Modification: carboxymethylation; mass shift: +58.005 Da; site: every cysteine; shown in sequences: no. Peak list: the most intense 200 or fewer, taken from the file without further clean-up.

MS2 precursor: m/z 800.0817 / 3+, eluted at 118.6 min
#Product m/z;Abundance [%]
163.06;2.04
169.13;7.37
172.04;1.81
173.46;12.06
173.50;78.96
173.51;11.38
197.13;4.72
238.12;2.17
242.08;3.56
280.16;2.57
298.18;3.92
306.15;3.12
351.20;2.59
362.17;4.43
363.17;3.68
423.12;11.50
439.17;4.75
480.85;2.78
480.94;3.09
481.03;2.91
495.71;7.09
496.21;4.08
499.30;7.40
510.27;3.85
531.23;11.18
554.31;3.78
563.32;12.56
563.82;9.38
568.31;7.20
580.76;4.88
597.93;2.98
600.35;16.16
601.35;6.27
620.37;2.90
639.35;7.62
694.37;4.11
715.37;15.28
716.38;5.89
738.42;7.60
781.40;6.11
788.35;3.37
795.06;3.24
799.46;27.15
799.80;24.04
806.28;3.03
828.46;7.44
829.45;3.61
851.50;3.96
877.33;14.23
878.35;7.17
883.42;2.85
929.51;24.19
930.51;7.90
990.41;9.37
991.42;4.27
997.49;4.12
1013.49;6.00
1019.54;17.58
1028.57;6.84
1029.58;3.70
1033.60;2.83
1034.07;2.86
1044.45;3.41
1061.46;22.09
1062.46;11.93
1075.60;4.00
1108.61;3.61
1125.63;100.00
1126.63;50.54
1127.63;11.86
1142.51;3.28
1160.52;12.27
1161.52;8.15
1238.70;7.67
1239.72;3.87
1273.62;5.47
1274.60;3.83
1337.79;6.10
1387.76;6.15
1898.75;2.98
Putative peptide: DSGM[Dioxidation]PSGAAAIAVLPVTLDTPLNR, strong, 90%
Precursor mass error: +1.0 ppm | Intensity explained: 56% | Bond coverage: 12 of 23 | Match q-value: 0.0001 | Measured neutral mass: 2397.223 Da | Stretches of unproven order: D1-M4, P5-A10, P21-R24
Annotated peaks:
- 169.13: internal-PV-CO
- 197.13: internal-PV
- 242.08: b3-H2O
- 280.16: internal-PVT-H2O
- 298.18: internal-PVT
- 423.12: b4
- 499.30: y4
- 554.31: y10-H2O^2
- 563.32: y10^2
- 563.82: y10^2 13C
- 600.35: y5
- 601.35: y5 13C
- 715.37: y6
- 716.38: y6 13C
- 828.46: y7
- 877.33: b10
- 929.51: y8
- 930.51: y8 13C
- 990.41: b11
- 991.42: b11 13C
- 1028.57: y9
- 1029.58: y9 13C
- 1061.46: b12
- 1062.46: b12 13C
- 1108.61: y10-NH3
- 1125.63: y10
- 1126.63: y10 13C
- 1127.63: y10 13C2
- 1142.51: b13-H2O
- 1160.52: b13
- 1161.52: b13 13C
- 1238.70: y11
- 1273.62: b14
- 1337.79: y12

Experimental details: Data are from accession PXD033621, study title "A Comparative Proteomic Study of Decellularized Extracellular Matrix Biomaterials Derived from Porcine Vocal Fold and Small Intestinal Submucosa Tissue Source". Taxon: Sus scrofa. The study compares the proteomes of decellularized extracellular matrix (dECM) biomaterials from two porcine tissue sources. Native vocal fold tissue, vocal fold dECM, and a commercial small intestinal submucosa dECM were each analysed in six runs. Peptides were generated by digestion with trypsin. What were the spectra measured on? Orbitrap Fusion.